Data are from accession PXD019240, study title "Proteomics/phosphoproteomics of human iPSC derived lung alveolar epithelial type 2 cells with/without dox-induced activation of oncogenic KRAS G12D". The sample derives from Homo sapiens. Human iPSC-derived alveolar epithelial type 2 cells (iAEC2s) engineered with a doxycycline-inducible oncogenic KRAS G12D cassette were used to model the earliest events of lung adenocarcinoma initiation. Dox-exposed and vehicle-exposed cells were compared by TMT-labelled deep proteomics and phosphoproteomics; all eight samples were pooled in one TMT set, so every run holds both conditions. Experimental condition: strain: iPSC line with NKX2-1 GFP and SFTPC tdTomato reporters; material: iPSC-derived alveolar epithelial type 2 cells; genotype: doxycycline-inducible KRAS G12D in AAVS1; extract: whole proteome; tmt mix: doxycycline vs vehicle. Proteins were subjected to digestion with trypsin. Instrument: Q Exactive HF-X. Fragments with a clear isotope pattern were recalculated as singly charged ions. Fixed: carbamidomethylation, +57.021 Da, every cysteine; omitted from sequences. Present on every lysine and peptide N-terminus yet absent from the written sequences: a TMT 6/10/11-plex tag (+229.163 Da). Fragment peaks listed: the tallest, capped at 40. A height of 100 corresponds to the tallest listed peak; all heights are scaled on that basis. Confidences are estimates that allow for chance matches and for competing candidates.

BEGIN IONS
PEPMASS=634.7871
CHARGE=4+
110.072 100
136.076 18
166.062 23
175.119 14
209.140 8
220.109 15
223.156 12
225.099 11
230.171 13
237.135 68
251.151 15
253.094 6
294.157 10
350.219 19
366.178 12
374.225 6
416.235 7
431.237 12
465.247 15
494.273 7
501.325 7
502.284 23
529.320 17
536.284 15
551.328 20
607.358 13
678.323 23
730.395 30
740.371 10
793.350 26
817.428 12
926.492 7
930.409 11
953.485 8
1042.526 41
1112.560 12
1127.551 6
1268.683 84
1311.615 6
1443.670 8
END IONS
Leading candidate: GSQIDSHSSNSNYHDSWETR
Estimated probability: 90%
Molecular formula: C102[13C]4H155N32[15N]O40; Calculated mass: 2535.1214 Da; Error: -0.8 ppm; Backbone bonds with an ion: 9 of 19; Source protein: Zinc finger CCCH domain-containing protein 13 (ZC3H13, Q5T200); Protein positions: 580-599; Order not fixed by the main ion series: G1-S2, I4-D5, H7-N12, S16-T19
Peaks accounted for: y1 175.119, y5 678.323, y6 793.350, y7 930.409, b2 374.225, b3 502.284, b5 730.395, b6 817.428, b12 1443.670, b11-H2O 1311.615, Imm-H 110.072, Imm-Y 136.076, whole tag 230.171